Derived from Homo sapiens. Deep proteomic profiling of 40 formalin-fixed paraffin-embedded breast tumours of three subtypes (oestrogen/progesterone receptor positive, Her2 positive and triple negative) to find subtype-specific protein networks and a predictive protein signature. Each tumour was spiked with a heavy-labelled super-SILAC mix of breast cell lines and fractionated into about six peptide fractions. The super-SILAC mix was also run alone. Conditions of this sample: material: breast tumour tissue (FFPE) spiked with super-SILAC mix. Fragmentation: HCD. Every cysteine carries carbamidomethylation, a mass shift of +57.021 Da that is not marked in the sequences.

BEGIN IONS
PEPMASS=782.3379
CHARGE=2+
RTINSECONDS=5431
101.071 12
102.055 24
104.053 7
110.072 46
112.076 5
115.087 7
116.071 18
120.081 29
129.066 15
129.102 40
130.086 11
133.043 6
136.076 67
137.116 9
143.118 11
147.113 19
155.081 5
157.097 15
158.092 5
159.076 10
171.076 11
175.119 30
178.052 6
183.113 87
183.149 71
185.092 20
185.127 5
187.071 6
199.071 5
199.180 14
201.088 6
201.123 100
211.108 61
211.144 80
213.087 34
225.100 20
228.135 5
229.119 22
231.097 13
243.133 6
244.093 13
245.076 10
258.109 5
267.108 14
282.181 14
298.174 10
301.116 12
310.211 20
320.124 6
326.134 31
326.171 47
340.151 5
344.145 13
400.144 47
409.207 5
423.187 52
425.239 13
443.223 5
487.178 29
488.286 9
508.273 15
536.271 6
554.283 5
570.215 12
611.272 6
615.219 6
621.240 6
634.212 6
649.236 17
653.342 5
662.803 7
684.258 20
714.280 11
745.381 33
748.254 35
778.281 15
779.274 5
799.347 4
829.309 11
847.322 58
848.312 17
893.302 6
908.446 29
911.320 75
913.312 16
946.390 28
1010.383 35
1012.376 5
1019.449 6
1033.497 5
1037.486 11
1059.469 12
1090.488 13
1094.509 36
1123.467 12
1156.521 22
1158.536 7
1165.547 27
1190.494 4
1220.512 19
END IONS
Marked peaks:
mz,ion
102.06,a1
104.05,imm M
110.07,imm H
136.08,imm Y
201.12,a2
211.11,b2-H2O
229.12,b2
245.08,y2-H2O
310.21,internal PLV
326.13,b3-H2O
326.17,internal DPL
344.15,b3
400.14,y3
423.19,b4-H2O
425.24,internal VDPL
487.18,y4
536.27,b5-H2O
554.28,b5
570.22,y5-CH4SO
634.21,y5
653.34,b6
684.26,y6-CH4SO
748.25,y6
847.32,y7-CH4SO
893.30,y7-H2O
911.32,y7
946.39,y8-CH4SO
1010.38,y8
1059.47,b9-H2O
1123.47,y9
1156.52,y10-CH4SO
1220.51,y10
Leading candidate: EVDPLVYNM(ox)SHED, very strong
PTMs: oxidation on M9; Formula: C66H98N16O26S; Theoretical neutral mass: 1562.6559 Da; Precursor mass error: +3.4 ppm; Share of listed intensity explained: 48%; From protein: 26S proteasome regulatory subunit 10B (PSMC6, P62333); Taxon: Homo sapiens; Observed mass: 1562.661 Da; Order taken from the database: E1-V2, H11-D13